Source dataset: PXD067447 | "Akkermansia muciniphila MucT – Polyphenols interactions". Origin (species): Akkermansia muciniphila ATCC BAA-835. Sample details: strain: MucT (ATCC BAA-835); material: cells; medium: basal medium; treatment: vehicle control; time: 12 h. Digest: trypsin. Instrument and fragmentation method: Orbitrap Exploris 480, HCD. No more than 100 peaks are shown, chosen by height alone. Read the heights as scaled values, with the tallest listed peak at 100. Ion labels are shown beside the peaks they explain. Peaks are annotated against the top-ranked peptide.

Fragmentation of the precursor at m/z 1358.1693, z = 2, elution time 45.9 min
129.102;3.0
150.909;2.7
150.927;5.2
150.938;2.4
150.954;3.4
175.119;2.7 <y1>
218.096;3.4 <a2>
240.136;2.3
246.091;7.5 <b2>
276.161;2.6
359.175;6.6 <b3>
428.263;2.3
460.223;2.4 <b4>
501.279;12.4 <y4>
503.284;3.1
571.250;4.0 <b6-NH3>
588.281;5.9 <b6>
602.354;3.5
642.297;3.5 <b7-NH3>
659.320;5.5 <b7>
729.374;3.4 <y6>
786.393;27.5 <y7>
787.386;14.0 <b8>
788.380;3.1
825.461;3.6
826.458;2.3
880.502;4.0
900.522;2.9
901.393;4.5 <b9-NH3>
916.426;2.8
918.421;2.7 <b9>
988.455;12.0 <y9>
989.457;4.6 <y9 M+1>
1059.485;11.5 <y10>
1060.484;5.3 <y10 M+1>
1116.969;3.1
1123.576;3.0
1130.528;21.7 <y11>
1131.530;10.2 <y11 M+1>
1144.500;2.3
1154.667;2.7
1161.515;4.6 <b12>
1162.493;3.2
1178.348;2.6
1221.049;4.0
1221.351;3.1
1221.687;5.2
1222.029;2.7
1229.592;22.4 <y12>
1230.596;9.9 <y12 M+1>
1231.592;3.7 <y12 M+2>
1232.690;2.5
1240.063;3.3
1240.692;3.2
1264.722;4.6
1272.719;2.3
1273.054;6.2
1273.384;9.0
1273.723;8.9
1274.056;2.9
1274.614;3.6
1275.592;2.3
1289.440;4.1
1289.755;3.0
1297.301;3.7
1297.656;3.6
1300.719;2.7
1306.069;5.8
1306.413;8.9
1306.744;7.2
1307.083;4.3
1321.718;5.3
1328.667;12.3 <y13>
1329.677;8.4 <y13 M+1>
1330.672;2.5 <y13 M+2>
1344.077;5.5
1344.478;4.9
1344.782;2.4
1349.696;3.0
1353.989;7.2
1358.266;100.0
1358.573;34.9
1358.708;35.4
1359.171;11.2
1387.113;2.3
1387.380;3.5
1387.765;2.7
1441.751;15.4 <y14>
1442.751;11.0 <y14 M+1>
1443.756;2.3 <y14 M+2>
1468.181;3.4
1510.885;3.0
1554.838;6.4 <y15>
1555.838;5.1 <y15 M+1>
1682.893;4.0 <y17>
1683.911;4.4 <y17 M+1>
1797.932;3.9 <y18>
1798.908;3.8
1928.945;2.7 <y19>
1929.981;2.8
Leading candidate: NMITGAAQMDGAILVVAASDGPMPQTR (confident)
Modifications: none
Chemical formula: C113H191N33O38S3
Calculated monoisotopic mass: 2714.3190 Da
Explained intensity: 42%
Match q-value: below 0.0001
Protein: Elongation factor Tu (tuf, B2UQY9)
Taxon: Akkermansia muciniphila
Order taken from the database: N1-M2, G5-A6, G11-A12, S19-D20, P22-M23, P24-T26